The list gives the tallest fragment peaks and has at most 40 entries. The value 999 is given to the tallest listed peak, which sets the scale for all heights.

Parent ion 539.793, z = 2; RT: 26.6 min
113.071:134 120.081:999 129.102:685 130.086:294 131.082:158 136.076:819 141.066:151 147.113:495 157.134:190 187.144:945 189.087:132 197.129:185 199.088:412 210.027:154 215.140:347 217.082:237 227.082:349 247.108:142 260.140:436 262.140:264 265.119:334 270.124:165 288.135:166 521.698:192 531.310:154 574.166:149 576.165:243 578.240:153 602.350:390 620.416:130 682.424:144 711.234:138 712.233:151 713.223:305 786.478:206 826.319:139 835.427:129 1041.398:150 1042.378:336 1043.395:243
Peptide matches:
1. EYALAIEAAK (confidence 90%)
Elemental formula: C49H79N11O16; Calculated mass: 1077.5706 Da; Neutral mass: 1077.571 Da; Residues whose order the peaks leave open: E1-Y2, A3-L4, I6-A9
Peak annotations:
147.113  y1+
531.310  y5+
602.350  y6+
786.478  y8+
129.102  y1-H2O+
130.086  y1-NH3+
265.119  a2+
136.076  imm. Y

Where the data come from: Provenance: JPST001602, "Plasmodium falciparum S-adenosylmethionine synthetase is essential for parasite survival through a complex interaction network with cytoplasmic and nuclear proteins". The sample: organism: Plasmodium falciparum; strain: NF54; extract: streptavidin pull-down of biotinylated proteins; method: nanoLC-MS/MS Orbitrap Exploris 480 DDA positive mode. Digestion: trypsin. The technique used to fragment the peptides was HCD.